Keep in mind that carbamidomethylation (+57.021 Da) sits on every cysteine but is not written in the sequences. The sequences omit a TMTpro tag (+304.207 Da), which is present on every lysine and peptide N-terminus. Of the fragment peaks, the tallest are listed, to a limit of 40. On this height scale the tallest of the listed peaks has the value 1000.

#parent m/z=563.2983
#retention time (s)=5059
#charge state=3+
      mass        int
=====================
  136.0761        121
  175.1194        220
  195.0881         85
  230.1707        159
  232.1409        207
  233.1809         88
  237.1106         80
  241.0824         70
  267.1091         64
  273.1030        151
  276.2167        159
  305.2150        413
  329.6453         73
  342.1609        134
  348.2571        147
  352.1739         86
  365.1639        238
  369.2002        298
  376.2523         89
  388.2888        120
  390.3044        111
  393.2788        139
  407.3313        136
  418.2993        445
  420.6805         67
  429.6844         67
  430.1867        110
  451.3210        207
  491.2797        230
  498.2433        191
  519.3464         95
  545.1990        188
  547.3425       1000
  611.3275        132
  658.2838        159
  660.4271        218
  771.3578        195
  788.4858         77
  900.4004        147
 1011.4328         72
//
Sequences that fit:
1. LELQECLEHGR | very strong, 99%
Molecular formula: C65[13C]7H119N19[15N]2O23S; Calculated mass: 1686.8684 Da; Share of listed intensity explained: 58%; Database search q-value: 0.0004
Marked peaks: 175.1194 y(1), 195.0881 internal-HG, 232.1409 y(2), 267.1091 internal-EH, 305.2150 cleaved tag, 352.1739 y(3)-NH3, 369.2002 y(3), 390.3044 a(1), 418.2993 b(1), 498.2433 y(4), 519.3464 a(2), 547.3425 b(2), 611.3275 y(5), 660.4271 b(3), 771.3578 y(6), 788.4858 b(4), 900.4004 y(7), 1011.4328 y(8)-NH3

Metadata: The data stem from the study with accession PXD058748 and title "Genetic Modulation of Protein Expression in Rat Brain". organism=Rattus norvegicus. Conditions of this sample: material: whole brain. Proteolysis: trypsin. Acquisition details: instrument Orbitrap Fusion, fragmentation HCD.